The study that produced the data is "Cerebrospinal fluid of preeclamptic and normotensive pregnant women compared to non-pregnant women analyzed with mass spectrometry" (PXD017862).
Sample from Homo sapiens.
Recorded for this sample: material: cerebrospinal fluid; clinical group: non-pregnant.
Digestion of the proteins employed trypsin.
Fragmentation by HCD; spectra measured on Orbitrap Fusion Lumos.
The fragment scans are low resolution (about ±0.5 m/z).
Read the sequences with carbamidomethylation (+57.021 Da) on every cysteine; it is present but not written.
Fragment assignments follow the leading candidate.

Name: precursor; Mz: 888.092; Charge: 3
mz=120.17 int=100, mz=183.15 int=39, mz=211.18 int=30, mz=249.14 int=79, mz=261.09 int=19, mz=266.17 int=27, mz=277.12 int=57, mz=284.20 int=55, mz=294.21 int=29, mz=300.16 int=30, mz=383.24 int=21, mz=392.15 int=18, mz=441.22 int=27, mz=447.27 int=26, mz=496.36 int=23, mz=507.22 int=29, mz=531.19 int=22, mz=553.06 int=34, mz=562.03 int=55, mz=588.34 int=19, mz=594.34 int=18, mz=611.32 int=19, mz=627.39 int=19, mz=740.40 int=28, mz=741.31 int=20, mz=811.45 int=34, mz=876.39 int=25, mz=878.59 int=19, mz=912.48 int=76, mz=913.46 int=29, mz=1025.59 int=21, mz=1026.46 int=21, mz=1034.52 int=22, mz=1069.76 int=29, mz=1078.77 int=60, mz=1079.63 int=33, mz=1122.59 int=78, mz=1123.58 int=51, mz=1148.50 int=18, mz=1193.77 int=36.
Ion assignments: 120.17 [imm F] | 249.14 [a2] | 266.17 [y2-H2O] | 277.12 [b2] | 284.20 [y2] | 383.24 [y3] | 392.15 [b3] | 496.36 [y4] | 507.22 [b4] | 562.03 [y10 2+] | 594.34 [y5-NH3] | 611.32 [y5] | 740.40 [y6] | 811.45 [y7] | 876.39 [b16 2+] | 878.59 [y16-H2O 2+] | 912.48 [y8] | 913.46 [y8 13C] | 1025.59 [y9] | 1026.46 [b9] | 1069.76 [y20-H2O 2+] | 1078.77 [y20 2+] | 1122.59 [y10] | 1123.58 [y10 13C] | 1193.77 [y22 2+]
Top hit: FQ(deam)DDPDGLHQLDGTPLTAEDIVHK [0.98]
Bonds covered: 13 of 23